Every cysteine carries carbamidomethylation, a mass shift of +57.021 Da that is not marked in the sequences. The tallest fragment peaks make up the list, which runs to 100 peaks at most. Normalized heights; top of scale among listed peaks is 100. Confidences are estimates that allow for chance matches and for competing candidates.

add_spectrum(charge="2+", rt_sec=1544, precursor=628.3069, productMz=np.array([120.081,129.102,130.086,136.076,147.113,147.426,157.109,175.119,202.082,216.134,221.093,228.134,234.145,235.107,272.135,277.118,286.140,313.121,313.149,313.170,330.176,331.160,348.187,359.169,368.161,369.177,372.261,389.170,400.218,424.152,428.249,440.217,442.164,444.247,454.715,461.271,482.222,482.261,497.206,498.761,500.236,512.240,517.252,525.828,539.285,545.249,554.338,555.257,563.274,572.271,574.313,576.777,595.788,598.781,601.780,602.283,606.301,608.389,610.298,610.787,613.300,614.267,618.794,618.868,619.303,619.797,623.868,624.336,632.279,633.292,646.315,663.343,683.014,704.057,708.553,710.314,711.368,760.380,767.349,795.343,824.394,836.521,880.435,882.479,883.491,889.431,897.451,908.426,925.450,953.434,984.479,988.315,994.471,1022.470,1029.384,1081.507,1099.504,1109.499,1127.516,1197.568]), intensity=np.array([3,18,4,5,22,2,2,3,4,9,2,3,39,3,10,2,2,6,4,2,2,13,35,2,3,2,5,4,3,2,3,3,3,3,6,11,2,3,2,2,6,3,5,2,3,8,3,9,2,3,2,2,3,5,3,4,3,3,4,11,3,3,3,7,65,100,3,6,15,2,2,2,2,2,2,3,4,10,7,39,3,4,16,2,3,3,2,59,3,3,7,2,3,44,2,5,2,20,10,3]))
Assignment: RDSWSYINSK
Posterior probability: 0.99
PTMs: none
Monoisotopic mass: 1254.5993 Da
Share of listed intensity explained: 75%
Backbone bonds with an ion: 9 of 9
Neutral mass: 1254.599 Da
Fragment ions: 129.102 -> y1-H2O+ | 130.086 -> y1-NH3+ | 136.076 -> imm(Y) | 147.113 -> y1+ | 202.082 -> internal NS | 216.134 -> y2-H2O+ | 228.134 -> internal IN | 234.145 -> y2+ | 272.135 -> b2+ | 330.176 -> y3-H2O+ | 331.160 -> y3-NH3+ | 348.187 -> y3+ | 359.169 -> b3+ | 389.170 -> b6-H2O++ | 440.217 -> y7-H2O++ | 444.247 -> y4-NH3+ | 454.715 -> b7++ | 461.271 -> y4+ | 517.252 -> a4+ | 545.249 -> b4+ | 555.257 -> b9++ | 614.267 -> b5-H2O+ | 619.303 -> precursor-H2O++ | 619.797 -> precursor-NH3++ | 624.336 -> y5+ | 632.279 -> b5+ | 711.368 -> y6+ | 767.349 -> a6+ | 795.343 -> b6+ | 880.435 -> a7+ | 897.451 -> y7+ | 908.426 -> b7+ | 984.479 -> y8+ | 994.471 -> a8+ | 1022.470 -> b8+ | 1081.507 -> a9+ | 1099.504 -> y9+ | 1109.499 -> b9+

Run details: Sample conditions: run type: standard. The technique used to fragment the peptides was HCD. Material: synthetic peptides.